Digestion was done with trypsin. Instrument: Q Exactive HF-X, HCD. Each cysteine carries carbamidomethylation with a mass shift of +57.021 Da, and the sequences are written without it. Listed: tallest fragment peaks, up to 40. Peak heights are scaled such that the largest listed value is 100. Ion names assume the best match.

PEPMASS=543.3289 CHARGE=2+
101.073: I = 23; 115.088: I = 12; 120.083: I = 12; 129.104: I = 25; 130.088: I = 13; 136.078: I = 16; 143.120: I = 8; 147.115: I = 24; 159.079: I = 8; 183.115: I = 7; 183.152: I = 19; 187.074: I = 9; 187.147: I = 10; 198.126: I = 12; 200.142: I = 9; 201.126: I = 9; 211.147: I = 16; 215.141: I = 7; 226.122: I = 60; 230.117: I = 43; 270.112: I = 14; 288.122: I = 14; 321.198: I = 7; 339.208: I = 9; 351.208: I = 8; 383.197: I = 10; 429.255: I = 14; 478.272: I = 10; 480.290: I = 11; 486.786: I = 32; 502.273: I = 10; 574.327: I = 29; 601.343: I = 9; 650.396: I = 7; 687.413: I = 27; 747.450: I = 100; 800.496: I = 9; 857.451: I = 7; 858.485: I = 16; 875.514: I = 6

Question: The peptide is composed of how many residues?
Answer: The peptide has 10 residues.

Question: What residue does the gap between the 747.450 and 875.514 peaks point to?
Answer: Here the gap is 128.064, a match for glutamine (Q) with its residue mass of 128.059.

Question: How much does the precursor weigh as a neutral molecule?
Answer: 1084.643 Da. Working: subtract the proton mass 1.00728 from the m/z, then multiply by 2.

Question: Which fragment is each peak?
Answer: 147.115 (y1), 480.290 (y4), 650.396 (y6), 747.450 (y7), 875.514 (y8), 486.786 (y9++), 211.147 (b2), 339.208 (b3), 129.104 (y1-H2O), 130.088 (y1-NH3), 858.485 (y8-NH3), 478.272 (y9-NH3++), 321.198 (b3-H2O), 183.152 (a2), 198.126 (int(PQ-CO)), 226.122 (int(PQ)), 502.273 (int(PGIYA)), 601.343 (int(PGIYAV)), 101.073 (immonium Q), 136.078 (immonium Y)

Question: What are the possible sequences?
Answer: LPQPGIYAVK (prob. 99%)
Further peaks fit a co-eluting peptide: DATLIGVEAAK, charge 2, m/z 544.31; its peaks: 187.074 (b2), 288.122 (b3), 574.327 (y6), 687.413 (y7), 800.496 (y8)